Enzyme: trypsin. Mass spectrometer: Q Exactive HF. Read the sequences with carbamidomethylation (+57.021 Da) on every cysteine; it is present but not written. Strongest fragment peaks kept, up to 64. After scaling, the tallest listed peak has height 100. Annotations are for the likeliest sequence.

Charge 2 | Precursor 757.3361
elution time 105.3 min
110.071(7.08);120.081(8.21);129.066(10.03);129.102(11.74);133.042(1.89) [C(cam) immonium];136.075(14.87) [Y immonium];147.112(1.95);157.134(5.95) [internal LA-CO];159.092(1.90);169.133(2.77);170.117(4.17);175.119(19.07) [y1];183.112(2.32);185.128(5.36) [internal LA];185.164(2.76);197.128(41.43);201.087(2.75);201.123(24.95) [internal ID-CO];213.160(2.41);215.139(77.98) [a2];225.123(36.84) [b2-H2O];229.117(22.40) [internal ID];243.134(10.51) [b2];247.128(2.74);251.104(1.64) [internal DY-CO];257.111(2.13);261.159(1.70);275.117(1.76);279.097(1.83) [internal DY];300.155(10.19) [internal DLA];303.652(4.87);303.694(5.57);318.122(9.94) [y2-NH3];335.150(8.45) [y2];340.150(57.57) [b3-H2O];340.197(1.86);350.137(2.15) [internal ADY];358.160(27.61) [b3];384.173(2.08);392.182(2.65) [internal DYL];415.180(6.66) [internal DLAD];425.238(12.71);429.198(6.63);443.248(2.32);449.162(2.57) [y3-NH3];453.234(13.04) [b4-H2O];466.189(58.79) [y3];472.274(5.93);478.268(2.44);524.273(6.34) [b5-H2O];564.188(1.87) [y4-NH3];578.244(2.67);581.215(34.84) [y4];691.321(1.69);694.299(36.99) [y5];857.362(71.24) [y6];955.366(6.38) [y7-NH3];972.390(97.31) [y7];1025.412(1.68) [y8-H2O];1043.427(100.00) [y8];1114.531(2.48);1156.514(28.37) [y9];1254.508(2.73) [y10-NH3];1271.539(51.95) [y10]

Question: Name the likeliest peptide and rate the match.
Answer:
1. EIDLADYLDMCR - secure, 99%

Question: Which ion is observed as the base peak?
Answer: The peak at m/z 1043.427 is the ion y8, which here means the last 8 residues (ADYLDMCR), charge 1+.

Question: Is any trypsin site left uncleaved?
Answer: No site was missed.

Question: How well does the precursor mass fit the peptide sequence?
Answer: The theoretical m/z is 757.3367, which gives an error of -0.8 ppm.

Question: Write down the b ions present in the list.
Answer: b2 and b3.